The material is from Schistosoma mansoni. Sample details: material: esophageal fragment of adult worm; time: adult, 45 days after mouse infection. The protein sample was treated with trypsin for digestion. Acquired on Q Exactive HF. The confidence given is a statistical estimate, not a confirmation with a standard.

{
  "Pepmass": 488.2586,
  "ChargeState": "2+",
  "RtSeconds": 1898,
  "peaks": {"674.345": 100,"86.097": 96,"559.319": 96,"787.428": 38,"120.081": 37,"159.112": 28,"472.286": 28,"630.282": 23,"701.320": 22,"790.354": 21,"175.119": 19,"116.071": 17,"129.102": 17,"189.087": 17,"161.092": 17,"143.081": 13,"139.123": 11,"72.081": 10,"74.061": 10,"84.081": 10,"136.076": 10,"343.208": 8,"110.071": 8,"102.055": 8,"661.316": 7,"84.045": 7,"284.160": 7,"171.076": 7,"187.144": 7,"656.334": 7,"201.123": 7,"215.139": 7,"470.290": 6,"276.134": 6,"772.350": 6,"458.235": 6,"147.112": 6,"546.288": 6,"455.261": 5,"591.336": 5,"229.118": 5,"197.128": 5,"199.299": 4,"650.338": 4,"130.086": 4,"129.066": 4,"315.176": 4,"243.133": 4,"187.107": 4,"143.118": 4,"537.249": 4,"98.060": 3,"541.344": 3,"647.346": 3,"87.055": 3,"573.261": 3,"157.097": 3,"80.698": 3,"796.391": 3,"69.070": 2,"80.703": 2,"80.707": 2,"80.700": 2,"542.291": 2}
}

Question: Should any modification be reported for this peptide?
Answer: No modification to report.

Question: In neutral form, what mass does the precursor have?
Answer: Subtract 1.00728 from the m/z and multiply the result by 2: 974.503 Da.

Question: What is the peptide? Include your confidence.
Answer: STIDSPSLR
Confidence in the match: 0.99

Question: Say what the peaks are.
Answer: [(674.345, "y6"), (86.097, "L/I immonium"), (559.319, "y5"), (787.428, "y7"), (472.286, "y4"), (175.119, "y1"), (189.087, "b2"), (161.092, "a2"), (74.061, "T immonium"), (284.160, "b3-H2O"), (171.076, "b2-H2O"), (187.144, "int(TI-CO)"), (656.334, "y6-H2O"), (201.123, "int(SL)"), (215.139, "int(TI)"), (455.261, "y4-NH3"), (229.118, "int(ID)"), (197.128, "int(TI-H2O)"), (542.291, "y5-NH3")]

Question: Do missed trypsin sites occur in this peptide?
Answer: None.